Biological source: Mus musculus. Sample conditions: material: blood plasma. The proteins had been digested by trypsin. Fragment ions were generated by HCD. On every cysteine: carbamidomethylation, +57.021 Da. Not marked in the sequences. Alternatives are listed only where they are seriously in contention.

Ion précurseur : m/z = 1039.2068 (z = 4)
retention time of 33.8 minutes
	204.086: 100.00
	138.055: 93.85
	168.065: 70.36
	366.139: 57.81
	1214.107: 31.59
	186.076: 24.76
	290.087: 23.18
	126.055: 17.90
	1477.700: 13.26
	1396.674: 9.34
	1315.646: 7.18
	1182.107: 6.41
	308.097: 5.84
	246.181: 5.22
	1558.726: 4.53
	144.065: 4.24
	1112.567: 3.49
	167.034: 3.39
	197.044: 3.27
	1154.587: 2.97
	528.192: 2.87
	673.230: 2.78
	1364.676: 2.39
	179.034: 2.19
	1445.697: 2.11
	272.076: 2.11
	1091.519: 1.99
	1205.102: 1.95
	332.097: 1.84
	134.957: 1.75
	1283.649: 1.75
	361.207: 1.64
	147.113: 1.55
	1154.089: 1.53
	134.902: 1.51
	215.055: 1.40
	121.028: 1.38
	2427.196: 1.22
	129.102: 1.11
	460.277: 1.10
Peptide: IN[Glycan:HexNAc4Hex5NeuGc1]VSYTGERPSSNM[Oxidation]VIVDVK (confidence 90%)
PTMs: an N-glycan of composition HexNAc4Hex5NeuGc1 on N2 and oxidation on M14
Formula: C168H277N31O87S
Precursor error: +1.4 ppm
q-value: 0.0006
What each peak is: {"y1-H2O": 129.102, "HexNAc fragment": 138.055, "HexNAc fragment": 144.065, "y1": 147.113, "HexNAc-2H2O": 168.065, "HexNAc-H2O": 186.076, "HexNAc": 204.086, "y2": 246.181, "NeuGc-H2O": 290.087, "NeuGc": 308.097, "y3": 361.207, "HexHexNAc": 366.139, "y4": 460.277, "Hex2HexNAc": 528.192, "Y0++": 1112.567, "Y1++": 1214.107, "Y2++": 1315.646, "Y3++": 1396.674, "Y4++": 1477.700, "Y5++": 1558.726, "Y1": 2427.196}